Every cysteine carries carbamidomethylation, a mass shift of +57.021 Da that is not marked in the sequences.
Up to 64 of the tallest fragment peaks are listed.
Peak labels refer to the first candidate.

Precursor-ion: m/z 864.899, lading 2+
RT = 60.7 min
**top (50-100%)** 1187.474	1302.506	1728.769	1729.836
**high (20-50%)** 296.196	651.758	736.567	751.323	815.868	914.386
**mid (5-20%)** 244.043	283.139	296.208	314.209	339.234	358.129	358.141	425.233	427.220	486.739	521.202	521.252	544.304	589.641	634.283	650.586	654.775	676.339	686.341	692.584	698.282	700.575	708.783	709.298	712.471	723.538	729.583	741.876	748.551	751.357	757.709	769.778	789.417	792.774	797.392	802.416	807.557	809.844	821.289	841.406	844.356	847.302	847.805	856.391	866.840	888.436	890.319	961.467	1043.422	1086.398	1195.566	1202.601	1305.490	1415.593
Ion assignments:
751.323,y6
914.386,y7
1043.422,y8
1187.474,y10
1302.506,y11
651.758,y11^2
1415.593,y12
314.209,b3
296.196,b3-18
797.392,b8-18
856.391,p-17^2
Interpretation: VTLLDGSEYSCDLEK
P(correct): 90%
Mods: only the fixed ones; Formula: C73H117N17O29S; Bond coverage: 6 of 14; From protein: Protein 4.1 (EPB41L2, A0A3Q1LWK1); Residues: 210-224; Species: Bos taurus; Measured neutral mass: 1727.783 Da; Order taken from the database: V1-L3, G6-S7, S10-K15

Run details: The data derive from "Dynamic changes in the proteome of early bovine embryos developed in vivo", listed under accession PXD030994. Derived from Bos taurus. The digestion used trypsin. Note that the instrument was timsTOF Pro.